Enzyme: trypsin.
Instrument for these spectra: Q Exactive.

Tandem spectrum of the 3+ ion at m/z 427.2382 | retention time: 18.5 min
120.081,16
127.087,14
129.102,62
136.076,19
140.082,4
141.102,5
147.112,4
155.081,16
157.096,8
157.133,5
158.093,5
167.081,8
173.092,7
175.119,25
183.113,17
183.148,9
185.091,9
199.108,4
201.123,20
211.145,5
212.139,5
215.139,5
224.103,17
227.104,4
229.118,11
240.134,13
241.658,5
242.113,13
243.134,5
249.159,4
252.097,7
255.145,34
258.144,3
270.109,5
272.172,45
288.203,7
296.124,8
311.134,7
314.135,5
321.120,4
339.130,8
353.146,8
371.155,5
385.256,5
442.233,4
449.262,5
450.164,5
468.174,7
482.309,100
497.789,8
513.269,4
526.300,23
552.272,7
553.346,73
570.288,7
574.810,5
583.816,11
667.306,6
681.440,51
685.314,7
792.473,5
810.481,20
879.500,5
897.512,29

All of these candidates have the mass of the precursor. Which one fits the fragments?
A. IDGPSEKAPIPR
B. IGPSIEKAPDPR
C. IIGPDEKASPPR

IDGPSEKAPIPR, listed as A.

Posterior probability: 0.99
Fragment ions: y_1 at 175.119, y_2 at 272.172, y_3 at 385.256, y_4 at 482.309, y_4(2+) at 241.658, y_5 at 553.346, y_6 at 681.440, y_7 at 810.481, y_8 at 897.512, y_8(2+) at 449.262, y_9(2+) at 497.789, y_10(2+) at 526.300, y_11(2+) at 583.816, b_2 at 229.118, y_1-NH3 at 158.093, y_2-NH3 at 255.145, y_7-H2O at 792.473, y_8-H2O at 879.500, y_11-H2O(2+) at 574.810, a_2 at 201.123, a_3 at 258.144, internal-GP-CO at 127.087, internal-GP at 155.081, internal-PS-CO at 157.096, internal-PS-H2O at 167.081, internal-PI-CO at 183.148, internal-PS at 185.091, internal-PI at 211.145, internal-GPS-H2O at 224.103, internal-GPS at 242.113, internal-DGP at 270.109, internal-PSE-H2O at 296.124, internal-PSE at 314.135, internal-GPSE at 371.155, internal-PSEK at 442.233, internal-PSEKA at 513.269